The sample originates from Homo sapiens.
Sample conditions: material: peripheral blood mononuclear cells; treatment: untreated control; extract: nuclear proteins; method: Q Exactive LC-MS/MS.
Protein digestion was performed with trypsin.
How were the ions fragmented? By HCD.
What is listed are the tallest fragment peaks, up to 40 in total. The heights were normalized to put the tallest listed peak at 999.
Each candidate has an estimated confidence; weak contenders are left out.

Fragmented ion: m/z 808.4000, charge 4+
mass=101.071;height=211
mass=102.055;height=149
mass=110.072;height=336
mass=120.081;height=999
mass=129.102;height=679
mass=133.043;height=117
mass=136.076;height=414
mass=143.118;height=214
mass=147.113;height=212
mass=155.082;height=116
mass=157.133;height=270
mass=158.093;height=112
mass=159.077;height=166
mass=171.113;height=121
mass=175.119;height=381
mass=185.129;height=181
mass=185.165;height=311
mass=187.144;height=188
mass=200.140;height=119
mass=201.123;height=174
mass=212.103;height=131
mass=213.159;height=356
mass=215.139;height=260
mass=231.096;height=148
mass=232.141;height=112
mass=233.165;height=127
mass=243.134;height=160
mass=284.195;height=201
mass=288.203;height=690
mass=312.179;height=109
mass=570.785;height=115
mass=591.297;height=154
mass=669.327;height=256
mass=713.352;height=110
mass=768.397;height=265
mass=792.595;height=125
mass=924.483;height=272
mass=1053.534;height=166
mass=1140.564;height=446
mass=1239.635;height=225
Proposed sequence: LVAFC[Carbamidomethyl]PFASSQVALENAN[Deamidated]AVSEGVVHEDLR, 75%; or LVAFC[Carbamidomethyl]PFASSQ[Deamidated]VALENANAVSEGVVHEDLR, 5%; or LVAFC[Carbamidomethyl]PFASSQVALEN[Deamidated]ANAVSEGVVHEDLR, 5%
Protein match: Nucleolar protein 56 (NOP56, O00567)
Protein positions: 48-77
Measured neutral mass: 3229.571 Da
Fragment ions under the best match:
  175.119 y1
  288.203 y2
  669.327 y5
  768.397 y6
  924.483 y8
  1053.534 y9
  1140.564 y10
  570.785 y10^2+
  1239.635 y11
  713.352 y13^2+
  213.159 b2
  284.195 b3
  591.297 b5
  158.093 y1-NH3
  185.165 a2
  143.118 internal VA-CO
  157.133 internal AL-CO
  159.077 internal AS
  171.113 internal VA
  185.129 internal AL
  215.139 internal LE-CO
  243.134 internal LE
  101.071 Imm-Q
  102.055 Imm-E
  110.072 Imm-H
  120.081 Imm-F
  133.043 Imm-C(cam)